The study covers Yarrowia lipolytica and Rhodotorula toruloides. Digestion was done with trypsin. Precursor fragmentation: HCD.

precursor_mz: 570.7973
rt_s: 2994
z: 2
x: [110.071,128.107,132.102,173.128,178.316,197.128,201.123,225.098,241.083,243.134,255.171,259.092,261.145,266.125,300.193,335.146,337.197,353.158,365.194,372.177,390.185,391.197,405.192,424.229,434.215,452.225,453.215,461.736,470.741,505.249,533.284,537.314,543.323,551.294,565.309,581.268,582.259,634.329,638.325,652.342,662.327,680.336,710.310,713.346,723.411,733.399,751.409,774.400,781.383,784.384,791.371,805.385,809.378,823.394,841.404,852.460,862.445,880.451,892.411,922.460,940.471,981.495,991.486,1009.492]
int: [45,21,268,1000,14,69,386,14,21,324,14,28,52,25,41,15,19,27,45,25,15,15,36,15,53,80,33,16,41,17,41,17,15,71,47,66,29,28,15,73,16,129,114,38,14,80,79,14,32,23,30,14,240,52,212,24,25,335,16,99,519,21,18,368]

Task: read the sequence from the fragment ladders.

The neutral mass of the precursor (m/z 570.7973, 2+) is 1139.580 Da.

Series: y; read from: C-terminus; start: water plus a proton (19.018):
y1 132.102: +113.084 = L/I
y2 261.145: +129.043 = E
y3 390.185: +129.040 = E
y? 713.346: +323.161 = residues not identified by this step
y? 784.384: +71.038 = A
y? 841.404: +57.020 = G
y? 940.471: +99.067 = V
Between the last y ion and the whole peptide (MH+): 200.12 = a gap consistent with L/I + S, or T + V

The b series goes from the N-terminus, and its starting value is a proton (1.007):
b2 201.123: +200.116 = a gap consistent with L/I + S, or T + V
b3 300.193: +99.070 = V
b? 565.309: +265.116 = a gap consistent with H + Q
b? 652.342: +87.033 = S
b? 751.409: +99.067 = V
b? 880.451: +129.042 = E
b? 1009.492: +129.041 = E
Taking water and the last b ion from MH+ leaves 113.08 = L/I

Given the precursor mass, the b ion at 565.309 and the y ion at 713.346 break bonds that are 137.06 apart: H

That gives {200.116}VGAHSVEEL; these steps do not settle the rest. L = Leu or Ile.

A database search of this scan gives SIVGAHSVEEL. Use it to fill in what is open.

200.116 Da is SI, whose residues add up to 200.116.
Calculated mass 1139.582 Da; observed 1139.580 Da.

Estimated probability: 99%
Fragment matches: 173.128 a2, 940.471 y9, 201.123 b2, 1009.492 b10, 880.451 b9, 243.134 y2-18, 132.102 y1, 841.404 y8, 922.460 y9-18, 733.399 b8-18, 751.409 b8, 652.342 b7, 823.394 y8-18, 261.145 y2, 565.309 b6, 110.071 imm. H, 365.194 VGAH internal, 470.741 y9^2, 300.193 b3, 713.346 y6, 634.329 b7-18, 259.092 EE internal, 353.158 GAHS internal, 862.445 b9-18, 372.177 y3-18, 266.125 GAH internal, 852.460 a9, 784.384 y7, 241.083 EE-18 internal, 981.495 a10, 991.486 b10-18, 537.314 a6, 505.249 b10^2, 461.736 y9-18^2, 390.185 y3, 723.411 a8, 225.098 HS internal